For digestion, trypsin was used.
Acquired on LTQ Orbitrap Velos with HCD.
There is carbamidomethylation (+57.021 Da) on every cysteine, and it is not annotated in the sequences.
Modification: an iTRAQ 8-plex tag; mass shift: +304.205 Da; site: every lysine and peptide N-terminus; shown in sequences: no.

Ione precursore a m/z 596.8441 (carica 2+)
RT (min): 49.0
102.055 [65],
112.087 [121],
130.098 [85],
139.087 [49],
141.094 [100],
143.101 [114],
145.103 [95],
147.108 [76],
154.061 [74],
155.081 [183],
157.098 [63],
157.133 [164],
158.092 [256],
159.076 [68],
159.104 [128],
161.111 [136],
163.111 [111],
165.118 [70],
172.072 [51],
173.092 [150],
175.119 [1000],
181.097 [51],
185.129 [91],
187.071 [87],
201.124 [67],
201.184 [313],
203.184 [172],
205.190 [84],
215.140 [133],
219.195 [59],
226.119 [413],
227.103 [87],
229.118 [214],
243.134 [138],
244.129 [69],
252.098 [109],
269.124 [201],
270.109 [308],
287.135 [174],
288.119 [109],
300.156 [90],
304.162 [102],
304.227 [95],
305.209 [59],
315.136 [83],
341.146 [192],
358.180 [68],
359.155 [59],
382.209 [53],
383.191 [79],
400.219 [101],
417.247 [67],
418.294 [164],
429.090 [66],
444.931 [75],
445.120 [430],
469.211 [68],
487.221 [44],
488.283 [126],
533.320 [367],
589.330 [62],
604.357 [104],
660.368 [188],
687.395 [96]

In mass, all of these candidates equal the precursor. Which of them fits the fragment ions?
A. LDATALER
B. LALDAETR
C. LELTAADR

Candidate A. Tally of matched b and y ions: 9 for A, 2 for B and 2 for C.

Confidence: near certain
Annotation: 102.055 = imm E | 112.087 = imm R-17 | 158.092 = y1-17 | 175.119 = y1 | 226.119 = ATA-18 internal | 244.129 = ATA internal | 270.109 = DAT-18 internal | 287.135 = y2-17 | 288.119 = DAT internal | 304.162 = y2 | 305.209 = intact tag | 359.155 = DATA internal | 400.219 = y3-17 | 417.247 = y3 | 418.294 = b1 | 488.283 = y4 | 533.320 = b2 | 589.330 = y5 | 604.357 = b3 | 660.368 = y6 | 687.395 = b4-18